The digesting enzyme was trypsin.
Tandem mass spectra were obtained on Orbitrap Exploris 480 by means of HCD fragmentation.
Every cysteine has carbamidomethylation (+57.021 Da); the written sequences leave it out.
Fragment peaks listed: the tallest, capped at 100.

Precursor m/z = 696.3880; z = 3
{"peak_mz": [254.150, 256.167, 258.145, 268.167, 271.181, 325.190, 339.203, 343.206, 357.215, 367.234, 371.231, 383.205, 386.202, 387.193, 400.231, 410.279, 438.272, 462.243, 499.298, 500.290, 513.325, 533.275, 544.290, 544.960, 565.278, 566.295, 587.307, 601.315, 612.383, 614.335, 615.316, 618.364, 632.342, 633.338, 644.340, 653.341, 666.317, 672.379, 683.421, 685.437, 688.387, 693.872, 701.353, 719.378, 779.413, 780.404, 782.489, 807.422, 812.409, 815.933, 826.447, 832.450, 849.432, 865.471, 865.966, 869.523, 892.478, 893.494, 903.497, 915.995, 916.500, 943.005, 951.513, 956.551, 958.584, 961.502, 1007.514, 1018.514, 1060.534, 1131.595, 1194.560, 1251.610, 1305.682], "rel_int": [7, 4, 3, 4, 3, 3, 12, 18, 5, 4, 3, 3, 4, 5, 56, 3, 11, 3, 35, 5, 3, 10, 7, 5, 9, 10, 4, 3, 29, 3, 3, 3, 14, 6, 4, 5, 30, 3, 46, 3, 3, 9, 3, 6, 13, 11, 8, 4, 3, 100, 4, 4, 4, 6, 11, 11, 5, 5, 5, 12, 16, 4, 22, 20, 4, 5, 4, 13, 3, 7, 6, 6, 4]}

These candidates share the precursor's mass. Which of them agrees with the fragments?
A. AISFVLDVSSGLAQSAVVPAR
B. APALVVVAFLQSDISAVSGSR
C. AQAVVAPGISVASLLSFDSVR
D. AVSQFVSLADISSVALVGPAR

D. Matched b and y ions per candidate: 3 for A, 1 for B, 0 for C and 18 for D.

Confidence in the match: 0.99
Fragment matches: int(VGP) 254.150 | b3 258.145 | y3 343.206 | int(LVGP) 367.234 | int(VSLA) 371.231 | y4-NH3 383.205 | b4 386.202 | y4 400.231 | y5 499.298 | b5 533.275 | y6 612.383 | b6-H2O 614.335 | b6-NH3 615.316 | b6 632.342 | y7 683.421 | b7-H2O 701.353 | b7 719.378 | y8 782.489 | b8 832.450 | y9 869.523 | b9 903.497 | y10 956.551 | b10 1018.514 | b11 1131.595 | b13 1305.682